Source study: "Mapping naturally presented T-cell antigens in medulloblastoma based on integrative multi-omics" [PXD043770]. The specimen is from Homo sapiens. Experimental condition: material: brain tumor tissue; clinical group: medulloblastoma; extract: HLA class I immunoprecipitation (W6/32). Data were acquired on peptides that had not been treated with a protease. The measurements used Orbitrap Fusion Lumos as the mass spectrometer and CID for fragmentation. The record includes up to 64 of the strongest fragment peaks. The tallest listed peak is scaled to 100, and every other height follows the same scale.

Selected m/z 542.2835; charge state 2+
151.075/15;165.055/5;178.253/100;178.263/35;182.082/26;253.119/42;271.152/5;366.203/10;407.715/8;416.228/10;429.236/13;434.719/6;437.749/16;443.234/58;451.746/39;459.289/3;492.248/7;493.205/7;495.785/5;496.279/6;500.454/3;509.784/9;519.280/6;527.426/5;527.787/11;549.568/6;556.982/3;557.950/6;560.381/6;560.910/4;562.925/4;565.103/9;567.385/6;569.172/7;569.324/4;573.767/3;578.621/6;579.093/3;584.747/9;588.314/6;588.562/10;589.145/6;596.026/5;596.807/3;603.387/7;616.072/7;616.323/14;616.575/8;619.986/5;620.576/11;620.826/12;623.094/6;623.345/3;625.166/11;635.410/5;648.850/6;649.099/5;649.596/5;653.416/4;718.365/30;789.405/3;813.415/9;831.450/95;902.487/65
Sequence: NRYGNIIAY 80%; or NRYANVIAY 15%
Neutral mass: 1082.552 Da
Annotation (first sequence): 182.082 is y(1) | 253.119 is y(2) | 271.152 is b(2) | 366.203 is y(3) | 407.715 is b(7)-NH3++ | 416.228 is b(7)++ | 443.234 is b(8)-NH3++ | 451.746 is b(8)++ | 718.365 is b(6) | 813.415 is y(7) | 831.450 is b(7) | 902.487 is b(8)